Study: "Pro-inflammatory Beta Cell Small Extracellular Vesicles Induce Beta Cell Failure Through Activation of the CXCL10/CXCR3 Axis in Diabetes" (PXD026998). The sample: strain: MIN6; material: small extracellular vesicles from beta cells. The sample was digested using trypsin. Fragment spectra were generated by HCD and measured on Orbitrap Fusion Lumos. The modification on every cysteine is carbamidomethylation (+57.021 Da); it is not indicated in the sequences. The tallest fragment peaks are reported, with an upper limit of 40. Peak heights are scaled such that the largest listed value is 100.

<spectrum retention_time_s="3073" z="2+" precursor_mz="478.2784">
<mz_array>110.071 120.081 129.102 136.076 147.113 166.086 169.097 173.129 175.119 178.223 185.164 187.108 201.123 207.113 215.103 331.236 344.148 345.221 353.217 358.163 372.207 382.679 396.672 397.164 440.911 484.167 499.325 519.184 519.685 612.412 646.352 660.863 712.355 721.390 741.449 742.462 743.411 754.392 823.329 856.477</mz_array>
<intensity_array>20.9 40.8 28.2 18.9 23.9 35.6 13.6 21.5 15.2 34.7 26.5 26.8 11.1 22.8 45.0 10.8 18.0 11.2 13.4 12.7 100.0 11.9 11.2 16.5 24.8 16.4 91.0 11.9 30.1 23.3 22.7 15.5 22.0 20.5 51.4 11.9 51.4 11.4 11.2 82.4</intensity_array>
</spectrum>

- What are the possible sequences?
  VDELPAALK (prob. 99%)

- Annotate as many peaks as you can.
  499.325: y5
856.477: y8
741.449: y7
215.103: b2
129.102: y1-18
187.108: a2
147.113: y1
612.412: y6
344.148: b3
353.217: internal-LPAA
358.163: internal-DEL
331.236: y3